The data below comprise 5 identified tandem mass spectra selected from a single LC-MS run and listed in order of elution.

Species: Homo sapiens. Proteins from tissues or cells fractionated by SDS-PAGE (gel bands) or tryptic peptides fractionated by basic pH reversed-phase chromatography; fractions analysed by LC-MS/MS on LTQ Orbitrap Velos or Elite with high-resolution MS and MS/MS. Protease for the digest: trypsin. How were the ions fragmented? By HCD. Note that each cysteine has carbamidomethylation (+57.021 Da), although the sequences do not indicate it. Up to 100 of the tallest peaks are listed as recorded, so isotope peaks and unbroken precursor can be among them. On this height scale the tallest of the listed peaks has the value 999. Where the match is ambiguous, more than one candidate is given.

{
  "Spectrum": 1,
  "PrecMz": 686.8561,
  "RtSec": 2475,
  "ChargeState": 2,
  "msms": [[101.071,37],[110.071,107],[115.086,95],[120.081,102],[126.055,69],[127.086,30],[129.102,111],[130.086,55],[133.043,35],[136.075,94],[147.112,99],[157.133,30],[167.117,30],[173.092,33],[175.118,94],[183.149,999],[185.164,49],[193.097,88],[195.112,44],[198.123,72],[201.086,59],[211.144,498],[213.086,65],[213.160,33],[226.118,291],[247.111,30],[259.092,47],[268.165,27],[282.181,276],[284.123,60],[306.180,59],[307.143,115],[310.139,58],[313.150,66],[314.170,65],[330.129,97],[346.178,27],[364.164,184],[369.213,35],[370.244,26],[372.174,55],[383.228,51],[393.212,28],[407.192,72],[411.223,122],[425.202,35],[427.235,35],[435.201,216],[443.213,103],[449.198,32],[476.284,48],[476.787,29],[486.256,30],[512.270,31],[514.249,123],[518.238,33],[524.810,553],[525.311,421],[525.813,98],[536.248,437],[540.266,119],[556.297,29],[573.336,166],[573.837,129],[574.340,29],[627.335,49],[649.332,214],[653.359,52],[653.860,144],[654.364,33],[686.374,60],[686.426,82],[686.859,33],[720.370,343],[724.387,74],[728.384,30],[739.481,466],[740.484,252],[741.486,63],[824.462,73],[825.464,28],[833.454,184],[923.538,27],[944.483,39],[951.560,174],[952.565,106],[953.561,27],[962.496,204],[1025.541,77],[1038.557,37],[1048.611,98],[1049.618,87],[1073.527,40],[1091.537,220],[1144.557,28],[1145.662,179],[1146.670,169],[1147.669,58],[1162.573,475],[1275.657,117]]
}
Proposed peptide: PLAEQ[Deamidated]IAITAGCK, confident, 99%
Error: -6.7 ppm
Share of listed intensity explained: 50%
Taxon: Homo sapiens
Precursor neutral mass: 1371.698 Da
Identified fragments: y1-H2O (129.10), y1-NH3 (130.09), imm. C(cam) (133.04), y1 (147.11), int TA (173.09), a2 (183.15), int AE (201.09), b2 (211.14), int EQ[Deamidated] (259.09), b3 (282.18), y2 (307.14), int LAE (314.17), int AEQ[Deamidated] (330.13), y3 (364.16), int EQ[Deamidated]I (372.17), a4 (383.23), b4-H2O (393.21), b4 (411.22), y4 (435.20), int LAEQ[Deamidated] (443.21), a5 (512.27), y5-H2O (518.24), y5 (536.25), b5 (540.27), y6 (649.33), p 2+ (686.86), y7 (720.37), b7 (724.39), y8 (833.45), y9-H2O (944.48), y9 (962.50), y10-H2O (1073.53), y10 (1091.54), y11-H2O (1144.56), y11 (1162.57), y12 (1275.66)

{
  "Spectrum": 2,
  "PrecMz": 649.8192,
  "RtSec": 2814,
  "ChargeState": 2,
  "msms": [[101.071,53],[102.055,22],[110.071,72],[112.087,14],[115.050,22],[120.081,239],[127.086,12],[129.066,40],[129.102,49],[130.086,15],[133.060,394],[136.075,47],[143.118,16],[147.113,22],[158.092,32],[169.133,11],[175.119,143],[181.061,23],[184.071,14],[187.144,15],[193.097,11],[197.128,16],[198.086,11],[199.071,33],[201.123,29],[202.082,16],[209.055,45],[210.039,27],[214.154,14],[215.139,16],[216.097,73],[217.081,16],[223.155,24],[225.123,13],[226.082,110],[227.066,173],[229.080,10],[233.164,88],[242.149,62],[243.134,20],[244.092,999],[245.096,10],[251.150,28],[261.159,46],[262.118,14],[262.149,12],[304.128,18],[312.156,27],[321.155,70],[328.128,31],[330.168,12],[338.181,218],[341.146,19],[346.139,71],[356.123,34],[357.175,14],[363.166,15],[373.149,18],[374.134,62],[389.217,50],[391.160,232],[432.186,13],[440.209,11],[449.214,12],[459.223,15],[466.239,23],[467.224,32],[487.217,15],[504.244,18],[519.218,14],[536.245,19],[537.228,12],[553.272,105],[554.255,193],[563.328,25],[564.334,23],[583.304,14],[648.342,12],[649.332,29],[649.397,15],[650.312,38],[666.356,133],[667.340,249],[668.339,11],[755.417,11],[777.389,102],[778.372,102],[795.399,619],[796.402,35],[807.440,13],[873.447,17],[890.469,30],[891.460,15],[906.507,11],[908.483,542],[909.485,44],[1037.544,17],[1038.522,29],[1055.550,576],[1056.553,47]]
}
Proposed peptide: DQFLQLSQ[Deamidated]YR, probable, 95%; or DQFLQ[Deamidated]LSQYR, unlikely, 5%
These differ only in where the modification sits.
Error: -4.9 ppm
Share of listed intensity explained: 77%
Taxon: Homo sapiens
Precursor neutral mass: 1297.624 Da
Identified fragments (first sequence): imm. Q (101.07), imm. R-NH3 (112.09), imm. F (120.08), imm. Y (136.08), y1-NH3 (158.09), y1 (175.12), int SQ[Deamidated]-H2O (199.07), int LS (201.12), int LQ-CO (214.15), a2 (216.10), int SQ[Deamidated] (217.08), b2-H2O (226.08), b2-NH3 (227.07), int FL-CO (233.16), int LQ (242.15), b2 (244.09), b2 isotope (245.10), int FL (261.16), int LSQ[Deamidated]-H2O (312.16), y2-NH3 (321.16), int LSQ[Deamidated] (330.17), y2 (338.18), a3 (363.17), b3-H2O (373.15), b3-NH3 (374.13), int QFL (389.22), b3 (391.16), y3-H2O (449.21), y3 (467.22), b4-NH3 (487.22), b4 (504.24), y4-H2O (536.25), y4-NH3 (537.23), y4 (554.26), y9-H2O 2+ (583.30), y5 (667.34), y5 isotope (668.34), y6-H2O (777.39), y6-NH3 (778.37), y6 (795.40), y6 isotope (796.40), y7-H2O (890.47), y7-NH3 (891.46), y7 (908.48), y7 isotope (909.49), y8-H2O (1037.54), y8-NH3 (1038.52), y8 (1055.55), y8 isotope (1056.55)

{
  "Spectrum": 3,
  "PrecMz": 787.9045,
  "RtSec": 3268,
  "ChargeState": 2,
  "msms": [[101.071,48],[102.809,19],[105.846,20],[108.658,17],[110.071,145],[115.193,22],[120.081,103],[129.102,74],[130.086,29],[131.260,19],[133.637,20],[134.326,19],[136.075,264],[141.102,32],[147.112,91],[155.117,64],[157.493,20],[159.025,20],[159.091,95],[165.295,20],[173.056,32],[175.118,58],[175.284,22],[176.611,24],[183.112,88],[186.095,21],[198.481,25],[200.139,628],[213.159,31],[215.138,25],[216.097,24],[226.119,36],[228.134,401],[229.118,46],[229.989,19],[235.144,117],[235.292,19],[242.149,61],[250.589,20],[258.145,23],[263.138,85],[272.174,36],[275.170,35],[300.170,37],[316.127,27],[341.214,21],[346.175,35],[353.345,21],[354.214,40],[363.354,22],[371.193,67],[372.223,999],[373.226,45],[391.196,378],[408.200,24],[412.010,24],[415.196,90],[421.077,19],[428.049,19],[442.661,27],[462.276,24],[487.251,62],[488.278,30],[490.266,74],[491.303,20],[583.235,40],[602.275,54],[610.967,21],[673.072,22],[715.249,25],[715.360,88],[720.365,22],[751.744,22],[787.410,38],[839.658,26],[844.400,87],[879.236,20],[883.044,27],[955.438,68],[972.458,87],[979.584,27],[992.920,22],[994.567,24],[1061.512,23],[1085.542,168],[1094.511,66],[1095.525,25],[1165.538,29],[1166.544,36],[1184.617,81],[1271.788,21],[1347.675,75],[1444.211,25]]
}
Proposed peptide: NIYVLQELDN[Deamidated]PGAK, confident, 99%
Error: -2.8 ppm
Share of listed intensity explained: 68%
Taxon: Homo sapiens
Precursor neutral mass: 1573.794 Da
Identified fragments: imm. Q (101.07), y1-H2O (129.10), y1-NH3 (130.09), imm. Y (136.08), y1 (147.11), a2 (200.14), int VL (213.16), int PGA (226.12), b2 (228.13), int LD (229.12), int YV-CO (235.14), int LQ (242.15), y3-NH3 (258.15), int YV (263.14), y3 (275.17), y4-H2O (354.21), int LQE (371.19), y4 (372.22), y4 isotope (373.23), b3 (391.20), y5 (487.25), b4 (490.27), y6 (602.28), y7 (715.36), y8 (844.40), y9-NH3 (955.44), y9 (972.46), y10 (1085.54), y11 (1184.62), y12 (1347.68)

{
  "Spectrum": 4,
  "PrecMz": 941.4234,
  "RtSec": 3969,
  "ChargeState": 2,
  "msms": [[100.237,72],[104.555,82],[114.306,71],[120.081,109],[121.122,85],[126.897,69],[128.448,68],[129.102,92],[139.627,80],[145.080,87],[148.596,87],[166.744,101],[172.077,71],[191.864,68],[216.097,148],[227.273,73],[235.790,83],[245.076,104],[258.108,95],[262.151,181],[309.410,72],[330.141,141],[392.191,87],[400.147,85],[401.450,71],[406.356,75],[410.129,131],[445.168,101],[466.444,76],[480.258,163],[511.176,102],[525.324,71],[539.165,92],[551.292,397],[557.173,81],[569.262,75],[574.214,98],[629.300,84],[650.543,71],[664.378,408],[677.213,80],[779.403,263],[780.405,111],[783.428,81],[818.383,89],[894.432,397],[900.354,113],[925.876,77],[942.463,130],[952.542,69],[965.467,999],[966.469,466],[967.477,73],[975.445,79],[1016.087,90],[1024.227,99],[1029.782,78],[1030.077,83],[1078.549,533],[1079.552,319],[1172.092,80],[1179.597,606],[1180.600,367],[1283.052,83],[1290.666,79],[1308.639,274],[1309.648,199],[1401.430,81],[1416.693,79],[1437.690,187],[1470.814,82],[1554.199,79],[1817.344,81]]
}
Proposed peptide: SGANDEETLADN[Deamidated]IAAFSR, confident, 99%
Error: -3.5 ppm
Share of listed intensity explained: 63%
Taxon: Homo sapiens
Precursor neutral mass: 1880.832 Da
Identified fragments: imm. F (120.08), b3 (216.10), int DE (245.08), y2 (262.15), b4 (330.14), y3-NH3 (392.19), b5 (445.17), y4 (480.26), y5 (551.29), b6 (574.21), y6 (664.38), y7 (779.40), y7 isotope (780.41), y8 (894.43), b9-NH3 (900.35), y9 (965.47), y9 isotope (966.47), y9 2nd isotope (967.48), y10 (1078.55), y10 isotope (1079.55), y11 (1179.60), y11 isotope (1180.60), y12 (1308.64), y12 isotope (1309.65), y13 (1437.69)

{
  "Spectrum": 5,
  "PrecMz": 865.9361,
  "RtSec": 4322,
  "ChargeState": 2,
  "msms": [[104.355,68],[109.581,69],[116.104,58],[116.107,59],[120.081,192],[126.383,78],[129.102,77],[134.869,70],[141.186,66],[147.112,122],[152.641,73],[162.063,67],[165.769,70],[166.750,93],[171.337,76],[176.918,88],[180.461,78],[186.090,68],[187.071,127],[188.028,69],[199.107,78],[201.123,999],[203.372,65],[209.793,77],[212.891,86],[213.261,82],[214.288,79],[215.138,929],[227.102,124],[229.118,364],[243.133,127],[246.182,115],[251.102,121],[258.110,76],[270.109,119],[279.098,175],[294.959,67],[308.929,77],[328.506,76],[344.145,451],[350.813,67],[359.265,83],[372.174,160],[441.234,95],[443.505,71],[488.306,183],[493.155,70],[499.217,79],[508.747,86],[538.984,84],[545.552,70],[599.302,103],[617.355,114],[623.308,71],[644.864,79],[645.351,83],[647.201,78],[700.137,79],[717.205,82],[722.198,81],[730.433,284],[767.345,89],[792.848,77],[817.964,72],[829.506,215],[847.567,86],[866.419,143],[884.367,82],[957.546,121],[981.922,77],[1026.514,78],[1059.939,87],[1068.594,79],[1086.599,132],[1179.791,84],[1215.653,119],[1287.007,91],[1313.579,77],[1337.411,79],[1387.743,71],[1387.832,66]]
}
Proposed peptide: DIN[Deamidated]ATEEQVLEEIVK, confident, 99%
Error: -2.6 ppm
Share of listed intensity explained: 38%
Taxon: Homo sapiens
Precursor neutral mass: 1729.858 Da
Identified fragments: y1-H2O (129.10), y1 (147.11), a2 (201.12), b2 (229.12), y2 (246.18), b3 (344.15), y3 (359.27), int LEE (372.17), y4 (488.31), y5 (617.36), y6 (730.43), y7 (829.51), b8-H2O (884.37), y8 (957.55), y9-H2O (1068.59), y9 (1086.60), y10 (1215.65), y12 (1387.74)